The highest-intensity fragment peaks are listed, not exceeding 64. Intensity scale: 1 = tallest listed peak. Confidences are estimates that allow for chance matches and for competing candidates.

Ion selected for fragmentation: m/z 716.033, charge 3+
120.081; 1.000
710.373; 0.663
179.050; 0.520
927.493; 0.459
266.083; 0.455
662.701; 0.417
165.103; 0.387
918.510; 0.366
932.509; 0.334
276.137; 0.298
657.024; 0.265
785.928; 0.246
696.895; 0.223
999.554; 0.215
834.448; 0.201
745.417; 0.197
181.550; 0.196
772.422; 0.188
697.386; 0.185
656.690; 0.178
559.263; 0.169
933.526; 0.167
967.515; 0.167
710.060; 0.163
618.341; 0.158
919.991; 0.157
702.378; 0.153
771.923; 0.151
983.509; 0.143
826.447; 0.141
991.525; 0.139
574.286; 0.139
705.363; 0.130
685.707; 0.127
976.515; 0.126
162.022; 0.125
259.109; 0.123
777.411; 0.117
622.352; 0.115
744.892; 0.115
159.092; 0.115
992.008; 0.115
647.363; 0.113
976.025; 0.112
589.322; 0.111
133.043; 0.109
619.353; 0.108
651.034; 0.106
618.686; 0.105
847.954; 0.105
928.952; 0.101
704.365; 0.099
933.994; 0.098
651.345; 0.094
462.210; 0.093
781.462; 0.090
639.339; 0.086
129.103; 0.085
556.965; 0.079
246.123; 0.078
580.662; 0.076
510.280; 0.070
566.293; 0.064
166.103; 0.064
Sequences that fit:
1) FQWQRNMRKVRGPPVSC(+57.02): 0.90
Calculated monoisotopic mass: 2145.0837 Da | Intensity explained: 45% | Cleavages seen: 6 of 16 | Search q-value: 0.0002 | Species: Homo sapiens | Observed mass: 2145.077 Da | Order taken from the database: F1-Q2, Q4-R8, K9-G12, P13-V15
Ions assigned: 120.081 Imm-F, 710.373 precursor-17(3+), 179.050 y1, 927.493 y15-17(2+), 266.083 y2, 932.509 b15-17(2+), 276.137 b2, 785.928 b12-17(2+), 999.554 y9, 834.448 b13-17(2+), 559.263 y5, 991.525 y16-17(2+), 574.286 b8(2+), 259.109 b2-17, 159.092 Imm-W, 976.025 b16-17(2+), 133.043 Imm-C(cam), 462.210 b3

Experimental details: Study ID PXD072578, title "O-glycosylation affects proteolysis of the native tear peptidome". Biological source: Homo sapiens. Sample details: material: tear fluid; extract: endogenous peptides (10 kDa filtrate). Data were acquired on peptides that had not been treated with a protease. Instrument and fragmentation method: Orbitrap Eclipse, HCD.